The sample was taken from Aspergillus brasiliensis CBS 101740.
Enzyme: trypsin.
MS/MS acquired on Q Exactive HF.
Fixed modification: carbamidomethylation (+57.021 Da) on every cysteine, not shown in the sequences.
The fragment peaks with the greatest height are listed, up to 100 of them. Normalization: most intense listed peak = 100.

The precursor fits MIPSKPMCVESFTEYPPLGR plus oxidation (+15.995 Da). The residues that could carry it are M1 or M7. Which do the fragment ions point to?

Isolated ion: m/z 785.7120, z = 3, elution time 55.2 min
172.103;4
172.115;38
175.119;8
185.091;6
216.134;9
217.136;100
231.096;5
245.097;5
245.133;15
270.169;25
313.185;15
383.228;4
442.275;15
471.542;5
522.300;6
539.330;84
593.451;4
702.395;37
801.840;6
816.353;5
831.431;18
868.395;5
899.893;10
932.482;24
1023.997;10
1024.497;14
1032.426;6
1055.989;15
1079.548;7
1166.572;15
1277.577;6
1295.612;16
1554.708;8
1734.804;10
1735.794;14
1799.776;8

The evidence from b(2) at 245.133 and y(18)++ at 1055.989 fits M7 and not M1. The peptide is MIPSKPM(+15.99)CVESFTEYPPLGR, with the modification on M7.

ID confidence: 0.99
Annotated peaks: 175.12 [y(1)]; 442.28 [y(4)]; 539.33 [y(5)]; 270.17 [y(5)++]; 702.40 [y(6)]; 831.43 [y(7)]; 932.48 [y(8)]; 1079.55 [y(9)]; 1166.57 [y(10)]; 1295.61 [y(11)]; 1554.71 [y(13)]; 1055.99 [y(18)++]; 245.13 [b(2)]; 522.30 [y(5)-NH3]; 1734.80 [y(15)-CH4SO]; 1024.00 [y(18)-CH4SO++]; 1799.78 [b(15)-NH3]; 899.89 [b(15)-H2O++]; 217.14 [a(2)]; 185.09 [PS internal]; 216.13 [SK internal]; 231.10 [TE internal]; 245.10 [PM(+15.99) internal]; 313.19 [PSK internal]; 1024.50 [y(18)-CH4SO++ M+1]; 1735.79 [y(15)-CH4SO M+1]